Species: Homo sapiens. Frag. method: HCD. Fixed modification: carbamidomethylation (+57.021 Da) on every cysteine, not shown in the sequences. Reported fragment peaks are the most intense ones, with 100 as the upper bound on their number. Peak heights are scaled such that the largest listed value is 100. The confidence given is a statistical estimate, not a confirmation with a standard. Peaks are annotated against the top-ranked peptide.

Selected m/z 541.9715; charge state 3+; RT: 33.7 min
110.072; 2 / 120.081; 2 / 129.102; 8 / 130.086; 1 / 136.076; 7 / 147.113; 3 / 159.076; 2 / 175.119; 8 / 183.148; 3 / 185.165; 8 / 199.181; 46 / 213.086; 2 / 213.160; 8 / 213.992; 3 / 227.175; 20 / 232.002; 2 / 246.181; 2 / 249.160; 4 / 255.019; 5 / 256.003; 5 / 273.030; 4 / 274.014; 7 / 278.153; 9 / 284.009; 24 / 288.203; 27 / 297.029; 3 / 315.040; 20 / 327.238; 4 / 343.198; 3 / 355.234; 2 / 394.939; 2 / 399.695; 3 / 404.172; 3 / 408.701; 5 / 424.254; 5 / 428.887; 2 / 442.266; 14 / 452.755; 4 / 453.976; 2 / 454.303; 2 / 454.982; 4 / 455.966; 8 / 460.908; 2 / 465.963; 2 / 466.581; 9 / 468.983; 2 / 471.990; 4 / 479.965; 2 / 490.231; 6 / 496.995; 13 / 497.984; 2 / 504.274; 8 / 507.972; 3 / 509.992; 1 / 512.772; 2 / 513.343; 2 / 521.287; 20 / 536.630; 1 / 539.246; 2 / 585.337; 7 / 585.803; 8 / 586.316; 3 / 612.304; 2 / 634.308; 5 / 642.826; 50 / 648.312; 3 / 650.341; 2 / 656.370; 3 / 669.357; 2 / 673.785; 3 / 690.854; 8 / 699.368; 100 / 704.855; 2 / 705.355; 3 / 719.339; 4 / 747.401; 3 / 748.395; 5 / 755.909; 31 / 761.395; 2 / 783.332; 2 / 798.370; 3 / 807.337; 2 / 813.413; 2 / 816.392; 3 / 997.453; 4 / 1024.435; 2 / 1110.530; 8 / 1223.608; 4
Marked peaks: 175.119 y1; 288.203 y2; 585.337 y5; 748.395 y6; 452.755 y7^2+; 521.287 y8^2+; 585.803 y9^2+; 642.826 y10^2+; 428.887 y10^3+; 699.368 y11^2+; 466.581 y11^3+; 755.909 y12^2+; 504.274 y12^3+; 227.175 b2; 454.303 b4; 512.772 y8-NH3^2+; 634.308 y10-NH3^2+; 690.854 y11-NH3^2+; 747.401 y12-NH3^2+; 199.181 a2; 110.072 Imm-H; 136.076 Imm-Y
Suggested sequence: LLINEHRYPAEIR
Chance of being right: 99%
Alternative assignments: none
Modifications: none | Calculated mass: 1622.8893 Da | Explained intensity: 57% | Bond coverage: 10 of 12 | Organism: Homo sapiens | Observed mass: 1622.893 Da | Residues whose order the peaks leave open: P9-E11